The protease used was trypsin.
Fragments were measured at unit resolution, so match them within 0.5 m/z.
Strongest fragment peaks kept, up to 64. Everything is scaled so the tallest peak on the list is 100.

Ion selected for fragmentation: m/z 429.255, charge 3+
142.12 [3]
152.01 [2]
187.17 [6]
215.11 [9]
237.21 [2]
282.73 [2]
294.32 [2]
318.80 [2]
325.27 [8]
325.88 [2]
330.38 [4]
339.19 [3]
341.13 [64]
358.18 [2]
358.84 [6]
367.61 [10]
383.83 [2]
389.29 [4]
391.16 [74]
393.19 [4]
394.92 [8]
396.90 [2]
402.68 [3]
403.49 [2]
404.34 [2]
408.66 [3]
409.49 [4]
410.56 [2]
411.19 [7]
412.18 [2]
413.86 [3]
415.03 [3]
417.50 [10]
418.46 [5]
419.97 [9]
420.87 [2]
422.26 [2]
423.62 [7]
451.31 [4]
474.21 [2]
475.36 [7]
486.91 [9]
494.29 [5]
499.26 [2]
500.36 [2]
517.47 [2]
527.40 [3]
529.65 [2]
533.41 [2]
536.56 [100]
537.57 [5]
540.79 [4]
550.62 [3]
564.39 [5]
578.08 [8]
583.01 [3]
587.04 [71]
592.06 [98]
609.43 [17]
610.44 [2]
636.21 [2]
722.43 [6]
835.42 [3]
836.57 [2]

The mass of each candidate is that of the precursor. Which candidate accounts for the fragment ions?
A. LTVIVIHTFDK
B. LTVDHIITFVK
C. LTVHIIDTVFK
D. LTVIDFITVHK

LTVHIIDTVFK, choice C.

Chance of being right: 0.99
Assigned peaks: 536.56 y9++, 587.04 y10++, 609.43 y5, 486.91 y8++, 215.11 b2, 325.27 y8+++, 722.43 y6, 187.17 a2, 494.29 y4, 564.39 b5, 451.31 b4, 393.19 y3, 835.42 y7, 339.19 b6++, 294.32 y2, 396.90 b7++, 610.44 y5 13C, 836.57 y7 13C